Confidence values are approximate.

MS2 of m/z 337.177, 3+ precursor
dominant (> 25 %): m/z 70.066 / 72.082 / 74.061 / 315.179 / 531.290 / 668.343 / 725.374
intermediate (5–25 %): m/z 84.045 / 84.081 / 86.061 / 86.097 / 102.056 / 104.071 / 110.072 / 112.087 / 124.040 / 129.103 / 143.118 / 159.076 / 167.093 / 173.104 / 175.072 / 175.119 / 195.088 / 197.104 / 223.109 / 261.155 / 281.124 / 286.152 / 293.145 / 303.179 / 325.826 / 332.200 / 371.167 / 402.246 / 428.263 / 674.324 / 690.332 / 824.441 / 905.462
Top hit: NAVGHEVQR (99%)
Mods: none
Monoisotopic mass: 1008.5101 Da
Cleavages seen: 7 of 8
Species: Homo sapiens
Precursor neutral mass: 1008.509 Da
Order taken from the database: N1-A2
Marked peaks: 72.082 -> immonium V | 84.045 -> immonium E-H2O | 102.056 -> immonium E | 110.072 -> immonium H | 112.087 -> immonium R-NH3 | 167.093 -> GH-CO internal | 175.119 -> y1 | 195.088 -> GH internal | 286.152 -> y2-NH3 | 303.179 -> y2 | 402.246 -> y3 | 531.290 -> y4 | 668.343 -> y5 | 690.332 -> b7-NH3 | 725.374 -> y6 | 824.441 -> y7

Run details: Sample: Homo sapiens. Experimental condition: extract: MHC class I immunoprecipitated peptides. The analysis was done without digesting the sample with a protease. Mass spectrometer used: orbitrap.